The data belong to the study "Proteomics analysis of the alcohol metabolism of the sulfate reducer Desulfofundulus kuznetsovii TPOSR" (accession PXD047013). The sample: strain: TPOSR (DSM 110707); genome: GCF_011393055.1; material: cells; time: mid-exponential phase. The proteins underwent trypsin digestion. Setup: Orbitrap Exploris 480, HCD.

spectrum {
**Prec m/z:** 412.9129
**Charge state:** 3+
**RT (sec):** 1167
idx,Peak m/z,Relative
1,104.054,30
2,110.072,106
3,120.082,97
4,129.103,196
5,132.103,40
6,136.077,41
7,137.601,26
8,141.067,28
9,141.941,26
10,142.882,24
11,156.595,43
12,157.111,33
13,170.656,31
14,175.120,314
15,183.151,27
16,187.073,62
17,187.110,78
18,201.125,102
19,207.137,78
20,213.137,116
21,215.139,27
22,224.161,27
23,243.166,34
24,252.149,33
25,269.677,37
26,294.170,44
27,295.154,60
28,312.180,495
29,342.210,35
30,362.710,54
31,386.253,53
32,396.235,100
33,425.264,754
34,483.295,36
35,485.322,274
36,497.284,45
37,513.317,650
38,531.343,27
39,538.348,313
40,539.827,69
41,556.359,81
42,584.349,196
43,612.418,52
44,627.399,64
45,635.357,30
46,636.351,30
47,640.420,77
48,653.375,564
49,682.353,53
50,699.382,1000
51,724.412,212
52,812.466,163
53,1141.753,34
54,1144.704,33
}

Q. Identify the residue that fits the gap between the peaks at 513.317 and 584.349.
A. The difference is 71.032, which corresponds to alanine (A), residue mass 71.037.

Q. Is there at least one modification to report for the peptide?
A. None.

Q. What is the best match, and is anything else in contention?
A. RLGSVADIIHR
Confidence: very high, 99%

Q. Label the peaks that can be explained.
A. 110.072 [Imm-H] | 156.595 [y2++] | 157.111 [y1-H2O+] | 175.120 [y1+] | 187.073 [int. AD] | 187.110 [int. SV] | 213.137 [y3++] | 269.677 [y4++] | 294.170 [y2-H2O+] | 295.154 [y2-NH3+] | 312.180 [y2+] | 362.710 [y6++] | 396.235 [b4-H2O+] | 425.264 [y3+] | 485.322 [a5+] | 513.317 [b5+] | 538.348 [y4+] | 556.359 [a6+] | 584.349 [b6+] | 636.351 [y5-NH3+] | 653.375 [y5+] | 682.353 [b7-NH3+] | 699.382 [b7+] | 724.412 [y6+] | 812.466 [b8+]

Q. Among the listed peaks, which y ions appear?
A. y1, y2, y3, y4, y5 and y6.

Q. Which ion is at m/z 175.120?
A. Peak at m/z 175.120, assigned y1+: the last residue (R), charge 1+.